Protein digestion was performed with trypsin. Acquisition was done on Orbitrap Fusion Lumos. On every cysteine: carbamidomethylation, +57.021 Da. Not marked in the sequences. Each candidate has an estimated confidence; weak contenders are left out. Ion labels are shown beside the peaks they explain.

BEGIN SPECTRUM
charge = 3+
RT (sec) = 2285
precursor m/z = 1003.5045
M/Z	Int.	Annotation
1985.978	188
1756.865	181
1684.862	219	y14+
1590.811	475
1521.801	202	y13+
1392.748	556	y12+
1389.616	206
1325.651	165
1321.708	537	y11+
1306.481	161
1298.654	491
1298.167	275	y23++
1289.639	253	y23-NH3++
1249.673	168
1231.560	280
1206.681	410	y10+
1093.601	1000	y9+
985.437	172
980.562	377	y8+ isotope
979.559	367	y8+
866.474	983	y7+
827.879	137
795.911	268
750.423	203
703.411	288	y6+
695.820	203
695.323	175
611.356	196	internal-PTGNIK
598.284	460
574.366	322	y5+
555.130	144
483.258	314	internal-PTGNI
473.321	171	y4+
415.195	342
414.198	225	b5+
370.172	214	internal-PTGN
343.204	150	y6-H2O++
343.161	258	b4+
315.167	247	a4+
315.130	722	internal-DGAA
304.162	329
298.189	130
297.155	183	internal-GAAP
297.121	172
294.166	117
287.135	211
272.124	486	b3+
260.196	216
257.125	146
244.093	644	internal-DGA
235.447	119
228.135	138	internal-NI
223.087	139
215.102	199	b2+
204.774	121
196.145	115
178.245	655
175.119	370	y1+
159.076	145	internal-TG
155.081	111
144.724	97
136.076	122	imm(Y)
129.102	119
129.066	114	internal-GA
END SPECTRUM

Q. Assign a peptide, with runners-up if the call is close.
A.
#1 VDGAAPTGNIKNDAYEADINLYETGLKR	secure, 99%

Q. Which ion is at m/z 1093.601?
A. m/z: 1093.601 | Ion: y9+ | Description: the last 9 residues (NLYETGLKR), charge 1+

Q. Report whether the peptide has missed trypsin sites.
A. Missed sites: 2, after K11 and K27.

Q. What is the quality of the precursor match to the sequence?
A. Since the calculated m/z is 1003.5035, the error works out to +1.0 ppm.